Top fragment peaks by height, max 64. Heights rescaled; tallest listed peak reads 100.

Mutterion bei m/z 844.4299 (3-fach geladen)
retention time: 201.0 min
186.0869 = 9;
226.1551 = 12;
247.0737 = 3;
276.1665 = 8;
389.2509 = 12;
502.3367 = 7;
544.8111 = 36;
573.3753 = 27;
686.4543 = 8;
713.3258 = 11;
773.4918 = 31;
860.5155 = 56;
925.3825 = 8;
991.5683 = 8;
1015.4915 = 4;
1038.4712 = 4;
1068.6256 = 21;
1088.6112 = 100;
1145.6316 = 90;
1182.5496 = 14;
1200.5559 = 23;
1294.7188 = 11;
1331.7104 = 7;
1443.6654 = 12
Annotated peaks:
mz,ion
1088.61,y(10)
1145.63,y(11)
860.52,y(8)
544.81,y(10)²⁺
773.49,y(7)
573.38,y(5)
1200.56,b(13)
1182.55,b(13)-H2O
226.16,PK internal
1443.67,b(15)
389.25,y(3)
713.33,b(15)-H2O²⁺
186.09,b(2)
686.45,y(6)
276.17,y(2)
991.57,y(9)
502.34,y(4)
1331.71,y(12)
1015.49,b(21)²⁺
Assignment: NAGDAPKPYAAGSWGPMSSIALITR
How sure: 99%
Theoretical neutral mass: 2530.2638 Da | Error: +1.6 ppm | Backbone bonds with an ion: 12 of 24 | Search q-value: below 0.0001 | From protein: Glucose-6-phosphate 1-dehydrogenase (zwfA, Q88P31) | Residues: 456-480 | Species: Pseudomonas putida | Residues the ladder does not order: N1-A2, G3-S13, T24-R25

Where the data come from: Sample: Pseudomonas putida KT2440. Sample details: strain: PaW85 (KT2440 isogenic); material: whole cells; genotype: rluA deletion; medium: M9 glucose + casamino acids; time: mid-log phase. Proteins were subjected to digestion with trypsin. Instrument for these spectra: LTQ Orbitrap XL.